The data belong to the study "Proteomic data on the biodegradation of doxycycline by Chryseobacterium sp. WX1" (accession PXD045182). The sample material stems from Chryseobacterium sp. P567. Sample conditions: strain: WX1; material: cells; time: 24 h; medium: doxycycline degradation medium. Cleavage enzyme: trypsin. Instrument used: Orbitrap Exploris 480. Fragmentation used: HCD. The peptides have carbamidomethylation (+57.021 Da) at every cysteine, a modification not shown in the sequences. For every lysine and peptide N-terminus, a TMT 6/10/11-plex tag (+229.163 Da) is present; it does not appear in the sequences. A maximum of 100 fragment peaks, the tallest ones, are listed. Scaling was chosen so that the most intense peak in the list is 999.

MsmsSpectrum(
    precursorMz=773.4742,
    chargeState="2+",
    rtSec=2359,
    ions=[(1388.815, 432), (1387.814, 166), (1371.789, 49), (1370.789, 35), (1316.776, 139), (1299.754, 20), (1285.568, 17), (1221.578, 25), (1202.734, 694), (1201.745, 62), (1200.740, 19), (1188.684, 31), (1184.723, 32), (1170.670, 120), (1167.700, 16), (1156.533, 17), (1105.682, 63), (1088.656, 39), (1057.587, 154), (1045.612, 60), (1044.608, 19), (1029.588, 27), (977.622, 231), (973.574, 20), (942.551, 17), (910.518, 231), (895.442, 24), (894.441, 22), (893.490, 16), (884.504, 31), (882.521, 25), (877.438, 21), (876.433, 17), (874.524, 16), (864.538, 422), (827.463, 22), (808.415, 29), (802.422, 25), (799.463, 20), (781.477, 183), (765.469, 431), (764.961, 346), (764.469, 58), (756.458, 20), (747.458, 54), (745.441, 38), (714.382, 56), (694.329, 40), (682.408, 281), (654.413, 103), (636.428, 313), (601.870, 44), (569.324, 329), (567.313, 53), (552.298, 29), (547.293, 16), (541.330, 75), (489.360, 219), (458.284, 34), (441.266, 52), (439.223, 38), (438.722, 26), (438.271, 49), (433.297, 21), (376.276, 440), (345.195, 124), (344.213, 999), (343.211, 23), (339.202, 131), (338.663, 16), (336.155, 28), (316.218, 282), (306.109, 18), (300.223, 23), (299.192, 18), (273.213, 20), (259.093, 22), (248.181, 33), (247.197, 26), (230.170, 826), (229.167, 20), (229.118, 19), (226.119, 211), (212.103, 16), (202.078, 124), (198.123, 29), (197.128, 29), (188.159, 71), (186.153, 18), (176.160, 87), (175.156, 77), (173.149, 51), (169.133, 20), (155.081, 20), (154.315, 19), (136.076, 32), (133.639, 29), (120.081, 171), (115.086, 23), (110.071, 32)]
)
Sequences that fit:
* NPQIVEFLK [0.99]
PTMs: only the fixed ones
Explained intensity: 75%
Cleavages seen: 8 of 8
Observed mass: 1544.934 Da
Order taken from the database: none
Labelled peaks: 120.081 imm(F); 198.123 internal PQ-CO; 226.119 internal PQ; 229.118 internal VE; 230.170 cleaved tag; 316.218 a1+; 339.202 internal PQI; 344.213 b1+; 376.276 y1+; 438.271 internal PQIV; 441.266 b2+; 489.360 y2+; 541.330 a3+; 552.298 b3-NH3+; 567.313 internal PQIVE; 569.324 b3+; 601.870 y8++; 636.428 y3+; 654.413 a4+; 682.408 b4+; 714.382 internal PQIVEF; 747.458 y4-H2O+; 764.469 p-H2O++; 764.961 p-NH3++; 765.469 y4+; 781.477 b5+; 864.538 y5+; 882.521 a6+; 893.490 b6-NH3+; 910.518 b6+; 977.622 y6+; 1029.588 a7+; 1057.587 b7+; 1088.656 y7-NH3+; 1105.682 y7+; 1170.670 b8+; 1184.723 y8-H2O+; 1202.734 y8+